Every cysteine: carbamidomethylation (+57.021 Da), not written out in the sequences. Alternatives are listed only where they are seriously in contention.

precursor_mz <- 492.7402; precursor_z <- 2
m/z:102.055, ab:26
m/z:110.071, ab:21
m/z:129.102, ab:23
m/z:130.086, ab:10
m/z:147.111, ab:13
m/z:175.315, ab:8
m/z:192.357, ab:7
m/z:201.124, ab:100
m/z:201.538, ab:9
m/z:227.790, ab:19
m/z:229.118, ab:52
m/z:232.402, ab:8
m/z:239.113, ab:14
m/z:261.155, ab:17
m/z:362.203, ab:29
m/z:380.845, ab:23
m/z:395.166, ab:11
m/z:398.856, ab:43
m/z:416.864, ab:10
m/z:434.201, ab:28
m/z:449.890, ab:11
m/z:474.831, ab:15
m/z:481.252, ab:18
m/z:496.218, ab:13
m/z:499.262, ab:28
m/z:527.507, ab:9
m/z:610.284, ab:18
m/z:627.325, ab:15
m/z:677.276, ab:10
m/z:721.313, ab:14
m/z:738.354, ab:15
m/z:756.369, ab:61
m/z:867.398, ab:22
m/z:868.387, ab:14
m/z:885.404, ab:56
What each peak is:
m/z 102.055: imm. E
m/z 110.071: imm. H
m/z 129.102: y1-H2O
m/z 130.086: y1-NH3
m/z 147.111: y1
m/z 201.124: a2
m/z 229.118: b2
m/z 239.113: int. HT
m/z 261.155: y2
m/z 362.203: y3
m/z 395.166: int. EQH
m/z 434.201: y7-H2O^2
m/z 481.252: y4-H2O
m/z 496.218: int. EQHT
m/z 499.262: y4
m/z 610.284: y5-NH3
m/z 627.325: y5
m/z 738.354: y6-H2O
m/z 756.369: y6
m/z 867.398: y7-H2O
m/z 868.387: y7-NH3
m/z 885.404: y7
Shortlist: {"VEEQHTNK": "99%"}
Modified residues: none
Elemental formula: C40H65N13O16
Calculated monoisotopic mass: 983.4672 Da
Error: -1.4 ppm
Explained intensity: 77%
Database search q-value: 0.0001
Source protein: Acyl-coenzyme A thioesterase 13 (Acot13, Q9CQR4)
Position in protein: 44-51
Species: Mus musculus
Residues whose order the peaks leave open: none

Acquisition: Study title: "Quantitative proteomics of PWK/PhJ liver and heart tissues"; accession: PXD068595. The sample under study is from Mus musculus. Sample details: strain: PWK/PhJ; material: heart. The digest was prepared with trypsin. Instrument: Orbitrap Exploris 480; fragmentation: HCD.